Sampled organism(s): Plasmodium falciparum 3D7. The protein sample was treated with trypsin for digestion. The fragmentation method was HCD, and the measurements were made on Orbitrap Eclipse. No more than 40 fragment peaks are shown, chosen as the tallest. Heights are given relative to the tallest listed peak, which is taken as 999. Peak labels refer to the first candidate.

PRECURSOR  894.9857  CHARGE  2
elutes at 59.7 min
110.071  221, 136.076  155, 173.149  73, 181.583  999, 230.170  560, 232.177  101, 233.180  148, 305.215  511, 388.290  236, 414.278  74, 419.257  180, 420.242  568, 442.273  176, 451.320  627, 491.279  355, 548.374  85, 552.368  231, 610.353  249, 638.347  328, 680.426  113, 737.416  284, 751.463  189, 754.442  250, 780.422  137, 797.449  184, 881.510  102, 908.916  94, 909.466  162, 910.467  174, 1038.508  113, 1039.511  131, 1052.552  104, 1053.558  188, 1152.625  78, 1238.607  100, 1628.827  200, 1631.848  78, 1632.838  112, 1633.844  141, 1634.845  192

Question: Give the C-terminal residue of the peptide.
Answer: Lysine (K).

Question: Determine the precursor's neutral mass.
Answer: By the relation M = (m/z − 1.00728) × 2, M is 1787.957 Da.

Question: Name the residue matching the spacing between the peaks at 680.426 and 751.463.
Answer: The separation is 71.037, consistent with alanine (A) at residue mass 71.037.

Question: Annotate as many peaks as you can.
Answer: 451.320 y1 +K[+304.2071]; 552.368 y2 +T; 680.426 y3 +Q; 751.463 y4 +A; 1052.552 y7 +GDE; 420.242 b1 +[+304.2071]-D; 491.279 b2 +A; 638.347 b3 +F; 737.416 b4 +V; 909.466 b6 +GD; 1038.508 b7 +E; 610.353 a3; 305.215 whole tag; 910.467 b6 isotope; 1039.511 b7 isotope

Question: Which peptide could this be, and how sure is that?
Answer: [+304.2071]-DAFVGDEAQTK[+304.2071]
Assignment confidence: 0.99